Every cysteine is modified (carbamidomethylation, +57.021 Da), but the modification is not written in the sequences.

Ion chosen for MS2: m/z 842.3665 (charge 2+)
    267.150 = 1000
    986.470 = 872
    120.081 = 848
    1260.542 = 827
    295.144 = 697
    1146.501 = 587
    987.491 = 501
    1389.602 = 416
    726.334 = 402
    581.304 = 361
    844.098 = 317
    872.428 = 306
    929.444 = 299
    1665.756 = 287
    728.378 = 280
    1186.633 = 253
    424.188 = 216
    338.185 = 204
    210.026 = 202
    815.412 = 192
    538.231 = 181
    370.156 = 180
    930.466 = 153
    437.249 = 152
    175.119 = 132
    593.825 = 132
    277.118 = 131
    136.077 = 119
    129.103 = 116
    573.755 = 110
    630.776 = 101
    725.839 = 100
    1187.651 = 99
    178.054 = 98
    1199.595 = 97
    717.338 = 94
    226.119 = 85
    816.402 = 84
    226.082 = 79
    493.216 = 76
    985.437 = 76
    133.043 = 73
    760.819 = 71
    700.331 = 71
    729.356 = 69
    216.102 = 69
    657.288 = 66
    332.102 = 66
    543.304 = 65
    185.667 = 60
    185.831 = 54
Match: FFENCGGGSFGSVYR (confidence 0.99)
Chemical formula: C75H102N20O23S | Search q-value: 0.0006 | From protein: Mitogen-activated protein kinase kinase kinase 20 (MAP3K20, Q9NYL2) | Residues: 18-32 | Protein's organism: Homo sapiens | Measured neutral mass: 1682.718 Da | Cleavage: one end was not made by the enzyme | Stretches of unproven order: G11-S12
Assignments:
    267.150 = 1000 a2
    986.470 = 872 y10
    120.081 = 848 immonium F
    1260.542 = 827 y12
    295.144 = 697 b2
    1146.501 = 587 y11
    987.491 = 501 unknown
    1389.602 = 416 y13
    726.334 = 402 unknown
    581.304 = 361 y5
    844.098 = 317 unknown
    872.428 = 306 y8
    929.444 = 299 y9
    1665.756 = 287 unknown
    728.378 = 280 y6
    1186.633 = 253 unknown
    424.188 = 216 b3
    338.185 = 204 y2
    210.026 = 202 unknown
    815.412 = 192 y7
    538.231 = 181 b4
    370.156 = 180 unknown
    930.466 = 153 unknown
    437.249 = 152 y3
    175.119 = 132 y1
    593.825 = 132 unknown
    277.118 = 131 int. FE
    136.077 = 119 immonium Y
    129.103 = 116 unknown
    573.755 = 110 y11++
    630.776 = 101 y12++
    725.839 = 100 unknown
    1187.651 = 99 unknown
    178.054 = 98 unknown
    1199.595 = 97 unknown
    717.338 = 94 unknown
    226.119 = 85 unknown
    816.402 = 84 unknown
    226.082 = 79 unknown
    493.216 = 76 unknown
    985.437 = 76 unknown
    133.043 = 73 immonium C(cam)
    760.819 = 71 unknown
    700.331 = 71 unknown
    729.356 = 69 unknown
    216.102 = 69 unknown
    657.288 = 66 unknown
    332.102 = 66 int. NCG
    543.304 = 65 unknown
    185.667 = 60 unknown
    185.831 = 54 unknown

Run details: Sample: Homo sapiens. Conditions of this sample: strain: HEK293T; material: cell lysate immunoprecipitate; genotype: overexpression of tagged ZMYND8, ubiquitin and SPOP. Proteins were cut into peptides with trypsin. Tandem mass spectra were obtained on LTQ Orbitrap Elite. These are deconvoluted peaks, so an ion of higher charge, the precursor included, can appear at its 1+ m/z.